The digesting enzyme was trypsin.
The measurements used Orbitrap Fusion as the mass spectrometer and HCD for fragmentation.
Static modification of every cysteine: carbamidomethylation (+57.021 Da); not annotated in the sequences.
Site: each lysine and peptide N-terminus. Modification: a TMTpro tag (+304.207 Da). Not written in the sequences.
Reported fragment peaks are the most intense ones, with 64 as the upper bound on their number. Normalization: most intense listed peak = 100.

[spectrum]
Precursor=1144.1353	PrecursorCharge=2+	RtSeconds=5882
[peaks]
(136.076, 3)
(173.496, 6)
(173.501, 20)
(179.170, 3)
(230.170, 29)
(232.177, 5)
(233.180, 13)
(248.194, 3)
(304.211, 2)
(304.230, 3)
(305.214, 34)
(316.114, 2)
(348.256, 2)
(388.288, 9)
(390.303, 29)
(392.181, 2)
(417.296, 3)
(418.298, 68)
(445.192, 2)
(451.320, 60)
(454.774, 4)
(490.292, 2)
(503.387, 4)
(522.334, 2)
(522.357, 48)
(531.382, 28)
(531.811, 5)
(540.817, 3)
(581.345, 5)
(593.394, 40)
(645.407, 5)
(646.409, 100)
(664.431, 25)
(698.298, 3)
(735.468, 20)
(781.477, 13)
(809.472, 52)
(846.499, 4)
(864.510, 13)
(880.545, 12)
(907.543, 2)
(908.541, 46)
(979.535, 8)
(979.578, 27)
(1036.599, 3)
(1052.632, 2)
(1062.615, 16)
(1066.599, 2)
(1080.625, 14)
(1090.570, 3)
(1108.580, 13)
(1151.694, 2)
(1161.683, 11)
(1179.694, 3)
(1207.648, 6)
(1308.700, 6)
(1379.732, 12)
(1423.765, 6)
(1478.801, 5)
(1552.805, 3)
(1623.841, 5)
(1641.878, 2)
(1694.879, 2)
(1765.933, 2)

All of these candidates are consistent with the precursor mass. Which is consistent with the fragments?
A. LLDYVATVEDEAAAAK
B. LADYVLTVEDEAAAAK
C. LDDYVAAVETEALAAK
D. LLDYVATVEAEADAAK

A.

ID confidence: almost certain, 99%
Matched peaks:
ion	m/z
y1	451.32
y2	522.36
y3	593.39
y4	664.43
y5	735.47
y6	864.51
y7	979.54
y8	1108.58
y9	1207.65
y10	1308.70
y11	1379.73
y12	1478.80
y13	1641.88
b1	418.30
b2	531.38
b3	646.41
b4	809.47
b5	908.54
b6	979.58
b7	1080.63
b8	1179.69
b10	1423.77
b11	1552.81
b12	1623.84
b13	1694.88
y6-H2O	846.50
y8-H2O	1090.57
b7-H2O	1062.62
b8-H2O	1161.68
a1	390.30
a2	503.39
a4	781.48
a5	880.55
a7	1052.63
a8	1151.69
int DEA	316.11
int LDY	392.18
int TVED	445.19
imm Y	136.08
intact tag	305.21